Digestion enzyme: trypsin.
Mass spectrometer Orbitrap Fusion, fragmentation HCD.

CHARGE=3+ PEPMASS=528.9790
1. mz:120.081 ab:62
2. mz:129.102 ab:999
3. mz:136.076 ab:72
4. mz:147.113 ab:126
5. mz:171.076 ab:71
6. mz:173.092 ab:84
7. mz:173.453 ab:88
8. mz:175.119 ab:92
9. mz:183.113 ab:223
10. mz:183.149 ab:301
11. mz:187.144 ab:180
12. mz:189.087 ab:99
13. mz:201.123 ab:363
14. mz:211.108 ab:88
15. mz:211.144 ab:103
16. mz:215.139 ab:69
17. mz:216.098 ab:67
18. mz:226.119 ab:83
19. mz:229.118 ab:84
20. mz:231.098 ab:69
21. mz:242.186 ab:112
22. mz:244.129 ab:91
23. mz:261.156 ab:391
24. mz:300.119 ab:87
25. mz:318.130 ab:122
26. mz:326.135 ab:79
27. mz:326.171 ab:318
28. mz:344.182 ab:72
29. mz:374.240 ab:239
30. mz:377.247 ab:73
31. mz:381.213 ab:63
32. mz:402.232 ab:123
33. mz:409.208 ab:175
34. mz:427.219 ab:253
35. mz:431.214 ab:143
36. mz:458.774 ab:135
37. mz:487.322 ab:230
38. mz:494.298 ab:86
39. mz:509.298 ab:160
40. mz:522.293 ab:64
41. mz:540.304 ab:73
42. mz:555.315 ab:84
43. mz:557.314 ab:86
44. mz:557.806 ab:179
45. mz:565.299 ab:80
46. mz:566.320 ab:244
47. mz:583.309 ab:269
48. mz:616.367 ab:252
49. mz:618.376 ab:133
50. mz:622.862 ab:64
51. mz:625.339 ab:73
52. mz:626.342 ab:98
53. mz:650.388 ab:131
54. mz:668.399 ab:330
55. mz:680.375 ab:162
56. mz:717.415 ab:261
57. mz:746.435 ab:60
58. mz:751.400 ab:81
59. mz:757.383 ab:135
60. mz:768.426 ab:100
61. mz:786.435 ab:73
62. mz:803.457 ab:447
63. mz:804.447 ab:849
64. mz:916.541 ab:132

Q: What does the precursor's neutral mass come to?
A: 1583.915 Da. Working: subtract the proton mass 1.00728 from the m/z, then multiply by 3.

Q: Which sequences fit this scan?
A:
1) IKPIDTISTELLNK [0.99]

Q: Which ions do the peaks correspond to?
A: 129.102 is y1-H2O, 804.447 is y7, 261.156 is y2, 668.399 is b6, 326.171 is int(PID), 717.415 is y6, 427.219 is int(PIDT), 616.367 is y5, 374.240 is y3, 487.322 is y4, 431.214 is int(ISTE), 650.388 is b6-H2O, 147.113 is y1, 318.130 is int(STE), 242.186 is b2, 244.129 is y2-NH3, 300.119 is int(STE-H2O), 786.435 is y7-H2O, 540.304 is int(PIDTI), 344.182 is int(TEL)
Probable second peptide in the scan: EVDLNTLGQMALKR, 3+, precursor 529.96. Ions: 175.119 is y1, 229.118 is b2, 618.376 is y5, 746.435 is y6, 803.457 is y7, 916.541 is y8